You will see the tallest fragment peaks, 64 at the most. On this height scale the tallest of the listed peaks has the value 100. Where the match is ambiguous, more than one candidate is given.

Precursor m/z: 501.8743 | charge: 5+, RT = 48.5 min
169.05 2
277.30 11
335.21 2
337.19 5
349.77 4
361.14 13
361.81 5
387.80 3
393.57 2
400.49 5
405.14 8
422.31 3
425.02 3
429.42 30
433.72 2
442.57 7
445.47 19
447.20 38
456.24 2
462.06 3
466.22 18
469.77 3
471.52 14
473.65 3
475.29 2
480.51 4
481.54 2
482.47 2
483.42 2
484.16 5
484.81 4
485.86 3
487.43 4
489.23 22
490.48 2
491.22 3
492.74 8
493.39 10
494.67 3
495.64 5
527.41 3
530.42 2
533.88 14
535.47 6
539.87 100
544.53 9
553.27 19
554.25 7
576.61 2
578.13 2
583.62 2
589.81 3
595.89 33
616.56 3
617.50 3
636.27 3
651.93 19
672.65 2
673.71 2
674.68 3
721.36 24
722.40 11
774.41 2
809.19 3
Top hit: [TMTpro]-HASSSPESPK[TMTpro]PAPAPGSHR
Reliability: fairly high
Alternative assignments: none
Molecular formula: C96[13C]14H175N29[15N]4O33; Calculated monoisotopic mass: 2504.3381 Da; Mass error: -1.2 ppm; Cleavages seen: 5 of 18; Species: Homo sapiens; Observed mass: 2504.335 Da; Order not shown by the fragments: H1-S8, P9-K10, P11-A12, P13-A14, G16-R19
Explained peaks:
m/z 277.30: y_5++
m/z 361.14: y_7++
m/z 445.47: y_9++
m/z 456.24: y_4
m/z 539.87: b_10+++
m/z 544.53: b_8++
m/z 553.27: y_5
m/z 554.25: y_5 isotope
m/z 595.89: b_12+++
m/z 651.93: b_14+++
m/z 721.36: y_7
m/z 722.40: y_7 isotope

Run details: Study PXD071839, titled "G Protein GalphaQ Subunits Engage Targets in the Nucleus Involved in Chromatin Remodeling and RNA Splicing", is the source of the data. The sample was taken from Homo sapiens. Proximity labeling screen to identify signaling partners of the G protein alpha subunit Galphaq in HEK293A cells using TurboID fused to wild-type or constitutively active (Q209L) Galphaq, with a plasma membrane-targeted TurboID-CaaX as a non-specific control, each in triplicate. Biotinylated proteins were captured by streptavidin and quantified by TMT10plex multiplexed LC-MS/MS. Experimental condition: strain: HEK293A; material: cells; extract: streptavidin pulldown of biotinylated proteins; multiplexed conditions: Galphaq(Q209L)-TurboID, Galphaq(wild type)-TurboID, TurboID-CaaX control. Protease for the digest: trypsin. Acquisition: CID on Orbitrap Fusion. The fragment scans are low resolution (about ±0.5 m/z).